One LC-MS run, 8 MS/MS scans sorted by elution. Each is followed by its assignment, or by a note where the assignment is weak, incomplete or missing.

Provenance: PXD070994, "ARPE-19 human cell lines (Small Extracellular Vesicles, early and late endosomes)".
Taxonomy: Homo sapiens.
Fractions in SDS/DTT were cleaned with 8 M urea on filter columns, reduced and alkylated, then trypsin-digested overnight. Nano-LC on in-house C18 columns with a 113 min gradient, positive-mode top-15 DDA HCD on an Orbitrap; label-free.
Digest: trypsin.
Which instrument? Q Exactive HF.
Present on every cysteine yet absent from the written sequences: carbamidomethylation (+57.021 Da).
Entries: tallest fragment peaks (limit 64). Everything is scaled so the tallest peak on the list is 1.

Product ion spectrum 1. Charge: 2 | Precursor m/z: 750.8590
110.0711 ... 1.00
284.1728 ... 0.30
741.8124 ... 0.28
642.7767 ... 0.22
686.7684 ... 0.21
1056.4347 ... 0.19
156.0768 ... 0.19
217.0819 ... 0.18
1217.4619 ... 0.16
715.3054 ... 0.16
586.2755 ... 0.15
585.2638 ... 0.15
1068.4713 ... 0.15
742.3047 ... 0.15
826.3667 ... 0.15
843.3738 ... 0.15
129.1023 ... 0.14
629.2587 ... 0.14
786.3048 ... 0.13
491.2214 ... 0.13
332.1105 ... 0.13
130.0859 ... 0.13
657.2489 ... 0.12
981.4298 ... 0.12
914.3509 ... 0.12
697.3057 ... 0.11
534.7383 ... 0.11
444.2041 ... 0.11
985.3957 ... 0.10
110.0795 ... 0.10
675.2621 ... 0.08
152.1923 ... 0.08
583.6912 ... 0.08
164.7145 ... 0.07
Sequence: unidentified

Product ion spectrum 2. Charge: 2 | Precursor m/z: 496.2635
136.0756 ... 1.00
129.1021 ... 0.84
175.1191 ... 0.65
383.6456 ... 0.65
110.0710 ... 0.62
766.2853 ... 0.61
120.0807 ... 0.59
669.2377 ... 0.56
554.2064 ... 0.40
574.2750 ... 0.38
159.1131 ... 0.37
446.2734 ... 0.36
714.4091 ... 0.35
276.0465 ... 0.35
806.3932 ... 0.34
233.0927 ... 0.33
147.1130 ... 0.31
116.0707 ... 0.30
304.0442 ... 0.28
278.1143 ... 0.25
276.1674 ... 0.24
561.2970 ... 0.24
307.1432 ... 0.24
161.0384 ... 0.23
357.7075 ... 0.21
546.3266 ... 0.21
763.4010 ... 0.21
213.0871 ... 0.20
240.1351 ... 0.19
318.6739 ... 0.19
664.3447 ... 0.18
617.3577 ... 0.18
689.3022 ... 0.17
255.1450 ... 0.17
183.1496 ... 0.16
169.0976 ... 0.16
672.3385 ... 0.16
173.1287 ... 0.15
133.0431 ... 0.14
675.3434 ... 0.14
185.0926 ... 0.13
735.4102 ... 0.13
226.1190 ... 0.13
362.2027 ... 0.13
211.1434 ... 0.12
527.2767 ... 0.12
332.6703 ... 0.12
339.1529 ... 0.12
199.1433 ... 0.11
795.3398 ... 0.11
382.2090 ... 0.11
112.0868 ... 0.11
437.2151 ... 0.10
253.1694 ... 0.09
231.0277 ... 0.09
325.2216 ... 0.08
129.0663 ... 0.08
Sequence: YNPAALTNK (80%)
Fragment ions: 129.1021 [y1-H2O] | 136.0756 [immonium Y] | 147.1130 [y1] | 278.1143 [b2] | 357.7075 [y7++] | 362.2027 [y3] | 546.3266 [y5] | 617.3577 [y6] | 714.4091 [y7]

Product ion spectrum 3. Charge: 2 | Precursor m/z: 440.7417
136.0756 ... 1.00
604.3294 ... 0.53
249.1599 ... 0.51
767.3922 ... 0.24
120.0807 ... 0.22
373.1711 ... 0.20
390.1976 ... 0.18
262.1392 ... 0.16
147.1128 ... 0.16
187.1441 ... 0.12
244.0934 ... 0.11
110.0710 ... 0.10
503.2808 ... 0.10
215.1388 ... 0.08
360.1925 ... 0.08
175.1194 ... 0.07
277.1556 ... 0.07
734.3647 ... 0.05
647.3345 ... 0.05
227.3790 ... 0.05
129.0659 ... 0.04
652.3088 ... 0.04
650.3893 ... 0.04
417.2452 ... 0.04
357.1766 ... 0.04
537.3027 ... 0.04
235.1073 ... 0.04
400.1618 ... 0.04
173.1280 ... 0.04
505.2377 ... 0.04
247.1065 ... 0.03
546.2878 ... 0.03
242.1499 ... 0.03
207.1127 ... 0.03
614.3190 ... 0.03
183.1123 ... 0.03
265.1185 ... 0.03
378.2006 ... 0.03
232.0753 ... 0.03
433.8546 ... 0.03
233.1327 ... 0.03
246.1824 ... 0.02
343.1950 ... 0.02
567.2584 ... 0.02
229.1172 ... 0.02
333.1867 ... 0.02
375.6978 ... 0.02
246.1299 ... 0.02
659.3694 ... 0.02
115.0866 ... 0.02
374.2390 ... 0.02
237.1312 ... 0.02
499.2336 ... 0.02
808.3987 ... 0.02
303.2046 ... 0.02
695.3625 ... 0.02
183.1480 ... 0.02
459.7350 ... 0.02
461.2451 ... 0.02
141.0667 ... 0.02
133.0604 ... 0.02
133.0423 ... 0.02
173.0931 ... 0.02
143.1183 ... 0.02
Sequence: LYTLQDK (90%)
Calculated monoisotopic mass: 879.4702 Da
Backbone bonds with an ion: 6 of 6
Taxon: Homo sapiens
Order not shown by the fragments: none
Fragment ions: 136.0756 [immonium Y] | 147.1128 [y1] | 187.1441 [internal-TL-CO] | 215.1388 [internal-TL] | 242.1499 [internal-LQ] | 244.0934 [internal-QD] | 247.1065 [internal-YT-H2O] | 249.1599 [a2] | 262.1392 [y2] | 265.1185 [internal-YT] | 277.1556 [b2] | 343.1950 [internal-TLQ] | 357.1766 [internal-LQD] | 360.1925 [b3-H2O] | 373.1711 [y3-NH3] | 378.2006 [b3] | 390.1976 [y3] | 503.2808 [y4] | 604.3294 [y5] | 734.3647 [b6] | 767.3922 [y6]

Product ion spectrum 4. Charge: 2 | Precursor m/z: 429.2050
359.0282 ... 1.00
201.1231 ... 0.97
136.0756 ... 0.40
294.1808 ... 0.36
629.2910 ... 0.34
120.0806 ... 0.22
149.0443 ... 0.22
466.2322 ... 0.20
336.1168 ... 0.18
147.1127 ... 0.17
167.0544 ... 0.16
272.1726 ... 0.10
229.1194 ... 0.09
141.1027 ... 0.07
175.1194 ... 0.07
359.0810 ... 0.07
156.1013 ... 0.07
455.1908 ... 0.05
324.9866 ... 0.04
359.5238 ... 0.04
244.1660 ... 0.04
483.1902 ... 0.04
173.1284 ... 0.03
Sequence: DLYGDFK (70%)
Fragment ions: 120.0806 [immonium F] | 136.0756 [immonium Y] | 147.1127 [y1] | 201.1231 [a2] | 229.1194 [b2] | 294.1808 [y2] | 336.1168 [internal-YGD] | 466.2322 [y4] | 483.1902 [internal-YGDF] | 629.2910 [y5]

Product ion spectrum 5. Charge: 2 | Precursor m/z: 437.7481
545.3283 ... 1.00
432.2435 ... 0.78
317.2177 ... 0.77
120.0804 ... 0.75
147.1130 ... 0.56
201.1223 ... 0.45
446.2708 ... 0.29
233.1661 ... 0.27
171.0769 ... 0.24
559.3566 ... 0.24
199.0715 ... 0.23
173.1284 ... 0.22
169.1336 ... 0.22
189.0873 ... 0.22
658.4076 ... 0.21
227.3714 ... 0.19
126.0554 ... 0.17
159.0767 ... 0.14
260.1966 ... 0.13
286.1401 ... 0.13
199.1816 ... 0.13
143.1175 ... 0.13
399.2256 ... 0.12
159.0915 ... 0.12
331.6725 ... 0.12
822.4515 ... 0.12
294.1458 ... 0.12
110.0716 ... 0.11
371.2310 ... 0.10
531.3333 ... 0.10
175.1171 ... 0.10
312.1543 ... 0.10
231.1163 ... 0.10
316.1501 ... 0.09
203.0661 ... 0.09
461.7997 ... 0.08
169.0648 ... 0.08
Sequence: ESILDGLK (65%); alternatively ESLIDGIK (30%)
I/L variants: identical fragment masses.
Fragment ions, taking the likeliest candidate: 147.1130 [y1] | 173.1284 [internal-SI-CO] | 189.0873 [a2] | 199.0715 [b2-H2O] | 201.1223 [internal-SI] | 260.1966 [y2] | 286.1401 [internal-LDG] | 312.1543 [b3-H2O] | 317.2177 [y3] | 399.2256 [internal-ILDG] | 432.2435 [y4] | 545.3283 [y5] | 658.4076 [y6]

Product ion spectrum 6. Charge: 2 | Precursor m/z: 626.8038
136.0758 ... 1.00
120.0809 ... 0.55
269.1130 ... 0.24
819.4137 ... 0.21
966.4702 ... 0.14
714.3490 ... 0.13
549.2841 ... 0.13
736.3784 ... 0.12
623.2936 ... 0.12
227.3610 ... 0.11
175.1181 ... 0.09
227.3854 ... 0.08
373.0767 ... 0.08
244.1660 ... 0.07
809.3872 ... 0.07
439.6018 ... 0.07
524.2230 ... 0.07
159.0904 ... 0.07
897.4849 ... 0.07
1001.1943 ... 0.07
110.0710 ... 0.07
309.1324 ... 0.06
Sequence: GNHQSVLTFYS (80%)
Fragment ions: 110.0710 [immonium H] | 120.0809 [immonium F] | 136.0758 [immonium Y] | 269.1130 [y2] | 309.1324 [b3] | 524.2230 [b5] | 623.2936 [b6] | 736.3784 [b7] | 819.4137 [b8-H2O]

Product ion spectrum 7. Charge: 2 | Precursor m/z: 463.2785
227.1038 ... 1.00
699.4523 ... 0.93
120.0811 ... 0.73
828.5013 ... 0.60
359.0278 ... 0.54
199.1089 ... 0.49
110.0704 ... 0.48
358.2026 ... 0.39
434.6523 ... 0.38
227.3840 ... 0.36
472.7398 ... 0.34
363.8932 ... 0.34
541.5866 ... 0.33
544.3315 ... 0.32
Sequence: unidentified

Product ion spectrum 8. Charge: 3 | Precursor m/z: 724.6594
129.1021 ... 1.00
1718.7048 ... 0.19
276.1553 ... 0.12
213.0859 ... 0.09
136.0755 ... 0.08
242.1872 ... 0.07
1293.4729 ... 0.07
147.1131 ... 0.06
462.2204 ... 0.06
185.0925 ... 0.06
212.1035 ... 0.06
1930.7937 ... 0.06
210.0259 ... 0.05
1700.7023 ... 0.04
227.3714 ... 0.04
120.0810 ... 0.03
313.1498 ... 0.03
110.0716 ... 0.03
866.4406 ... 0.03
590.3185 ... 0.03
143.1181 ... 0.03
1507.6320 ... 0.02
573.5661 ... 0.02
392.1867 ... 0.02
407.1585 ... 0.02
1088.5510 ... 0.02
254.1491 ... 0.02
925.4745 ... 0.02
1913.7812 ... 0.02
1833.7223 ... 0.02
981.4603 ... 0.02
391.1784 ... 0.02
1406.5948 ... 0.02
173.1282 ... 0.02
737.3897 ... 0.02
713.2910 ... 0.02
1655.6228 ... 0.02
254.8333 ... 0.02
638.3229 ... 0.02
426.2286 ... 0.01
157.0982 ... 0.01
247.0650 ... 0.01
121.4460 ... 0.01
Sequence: KIPSLGM[+15.9949]CFCEENKEEGK (65%)
Fragment ions: 120.0810 [immonium F] | 129.1021 [y1-H2O] | 147.1131 [y1] | 242.1872 [b2] | 462.2204 [y4] | 590.3185 [y5] | 1833.7223 [y15] | 1913.7812 [y16-NH3] | 1930.7937 [y16]